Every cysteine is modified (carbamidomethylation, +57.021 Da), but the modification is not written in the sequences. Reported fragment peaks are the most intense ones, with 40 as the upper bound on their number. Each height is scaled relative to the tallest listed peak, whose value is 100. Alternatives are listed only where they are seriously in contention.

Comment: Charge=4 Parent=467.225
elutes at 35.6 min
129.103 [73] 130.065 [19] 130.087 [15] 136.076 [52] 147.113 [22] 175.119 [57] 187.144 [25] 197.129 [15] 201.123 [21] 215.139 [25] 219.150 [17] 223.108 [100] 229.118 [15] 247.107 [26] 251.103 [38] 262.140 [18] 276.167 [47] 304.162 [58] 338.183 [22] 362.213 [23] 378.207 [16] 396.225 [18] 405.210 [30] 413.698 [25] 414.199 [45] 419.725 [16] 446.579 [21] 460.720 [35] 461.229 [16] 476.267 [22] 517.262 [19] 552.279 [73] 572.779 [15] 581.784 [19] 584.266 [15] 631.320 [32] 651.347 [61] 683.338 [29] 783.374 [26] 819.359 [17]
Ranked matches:
#1 VQDDFVEIHGK[+43.0058]HNER (prob. 85%)
#2 something unlisted (prob. 15%)
Mods: carbamylation on K11
Formula: C79H120N26O27
Monoisotopic mass: 1864.8816 Da
Bonds covered: 7 of 14
Source protein: Alpha-crystallin A chain (CRYAA, P02489)
Protein positions: 89-103
Taxon: Homo sapiens
Measured neutral mass: 1864.871 Da
Stretches of unproven order: V1-F5, G10-N13
Identified fragments:
175.119: y1+ +R
304.162: y2+ +E
783.374: y6+
460.720: y7++ +H
517.262: y8++ +I
581.784: y9++ +E
631.320: y10++ +V
572.779: y9-H2O++

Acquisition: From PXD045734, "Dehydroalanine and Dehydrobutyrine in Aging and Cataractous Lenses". The sample was prepared from Homo sapiens. Conditions of this sample: material: lens fiber cells; extract: urea-insoluble fraction; lens region: outer nucleus. The peptides come from proteins digested with trypsin. Setup: Q Exactive, HCD.